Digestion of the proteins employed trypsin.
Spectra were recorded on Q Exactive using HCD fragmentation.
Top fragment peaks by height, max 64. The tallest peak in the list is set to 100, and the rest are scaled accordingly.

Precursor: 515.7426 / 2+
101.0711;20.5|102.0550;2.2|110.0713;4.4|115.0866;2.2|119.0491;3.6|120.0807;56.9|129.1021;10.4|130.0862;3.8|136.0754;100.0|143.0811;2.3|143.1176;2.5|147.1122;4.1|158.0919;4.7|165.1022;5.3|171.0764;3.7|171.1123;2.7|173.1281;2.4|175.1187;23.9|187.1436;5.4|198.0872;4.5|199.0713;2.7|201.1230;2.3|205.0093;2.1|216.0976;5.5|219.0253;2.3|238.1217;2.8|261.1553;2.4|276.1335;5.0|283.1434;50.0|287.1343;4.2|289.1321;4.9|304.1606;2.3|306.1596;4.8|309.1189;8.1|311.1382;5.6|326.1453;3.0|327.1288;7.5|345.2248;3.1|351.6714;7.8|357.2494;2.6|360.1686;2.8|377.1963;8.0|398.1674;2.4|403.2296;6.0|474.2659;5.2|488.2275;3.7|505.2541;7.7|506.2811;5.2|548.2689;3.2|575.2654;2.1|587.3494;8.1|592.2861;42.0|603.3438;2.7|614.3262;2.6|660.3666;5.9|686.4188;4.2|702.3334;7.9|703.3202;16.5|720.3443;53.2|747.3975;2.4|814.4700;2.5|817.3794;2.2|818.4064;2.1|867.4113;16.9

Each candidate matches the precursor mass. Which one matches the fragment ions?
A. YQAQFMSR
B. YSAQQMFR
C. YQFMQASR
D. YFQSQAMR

D

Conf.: 99%
Marked peaks: y(1) = 175.1187 | y(2) = 306.1596 | y(3) = 377.1963 | y(4) = 505.2541 | y(5) = 592.2861 | y(6) = 720.3443 | y(7) = 867.4113 | b(2) = 311.1382 | y(1)-17 = 158.0919 | y(2)-17 = 289.1321 | y(3)-17 = 360.1686 | y(4)-17 = 488.2275 | y(5)-17 = 575.2654 | y(6)-18 = 702.3334 | y(6)-17 = 703.3202 | y(6)-18^2+ = 351.6714 | a(2) = 283.1434 | internal QS-18 = 198.0872 | internal QS = 216.0976 | internal FQ = 276.1335 | internal SQA = 287.1343 | imm(Q) = 101.0711 | imm(F) = 120.0807 | imm(Y) = 136.0754